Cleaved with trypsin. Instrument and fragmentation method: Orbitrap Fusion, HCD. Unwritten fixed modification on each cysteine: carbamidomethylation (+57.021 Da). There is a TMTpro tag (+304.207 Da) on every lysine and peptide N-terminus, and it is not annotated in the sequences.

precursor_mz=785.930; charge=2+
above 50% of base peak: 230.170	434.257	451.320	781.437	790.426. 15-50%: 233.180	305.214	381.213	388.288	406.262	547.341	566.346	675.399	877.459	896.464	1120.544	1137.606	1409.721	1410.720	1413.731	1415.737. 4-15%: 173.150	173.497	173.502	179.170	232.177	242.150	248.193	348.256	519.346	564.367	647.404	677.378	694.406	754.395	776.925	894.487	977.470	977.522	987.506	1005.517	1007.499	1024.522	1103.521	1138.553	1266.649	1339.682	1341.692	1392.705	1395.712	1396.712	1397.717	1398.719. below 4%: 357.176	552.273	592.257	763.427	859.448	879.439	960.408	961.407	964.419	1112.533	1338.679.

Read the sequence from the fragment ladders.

The precursor at m/z 785.930 with charge 2+ has a neutral mass of 1569.845 Da.

y series, C-terminal residue first, counted from water plus a proton (19.018):
y1 451.320: +432.302 = K(+304.21)
y2 566.346: +115.026 = D
y3 694.406: +128.060 = Q
y4 781.437: +87.031 = S
y5 896.464: +115.027 = D
y6 1024.522: +128.058 = Q
y7 1137.606: +113.084 = L/I
Delta mass, final y ion to intact peptide (MH+): 433.25 = E with the terminal +304.21

The b series goes from the N-terminus, and its starting value is a proton (1.007):
b1 434.257: +433.250 = E with the terminal +304.21
b2 547.341: +113.084 = L/I
b3 675.399: +128.058 = Q
b4 790.426: +115.027 = D
b5 877.459: +87.033 = S
b6 1005.517: +128.058 = Q
b7 1120.544: +115.027 = D
From: last b ion; to: whole peptide (MH+ - H2O); difference: 432.30 = K(+304.21)

Result: ELQDSQDK, 1569.850 Da (calculated). Caveat: nothing in these steps tells L from I.

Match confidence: 99%
Peak labels: b1 = 434.257, y1 = 451.320, b4 = 790.426, y4 = 781.437, whole tag = 305.214, a1 = 406.262, b2 = 547.341, b7 = 1120.544, b3 = 675.399, y5 = 896.464, y2 = 566.346, y7 = 1137.606, b5 = 877.459, b6 = 1005.517, y6 = 1024.522, y3 = 694.406, a2 = 519.346, precursor-H2O²⁺ = 776.925, y6-NH3 = 1007.499, b6-H2O = 987.506, a6 = 977.522, a3 = 647.404, y3-NH3 = 677.378, b7-NH3 = 1103.521, int LQ = 242.150, y5-NH3 = 879.439, int LQD = 357.176, y4-H2O = 763.427, b5-H2O = 859.448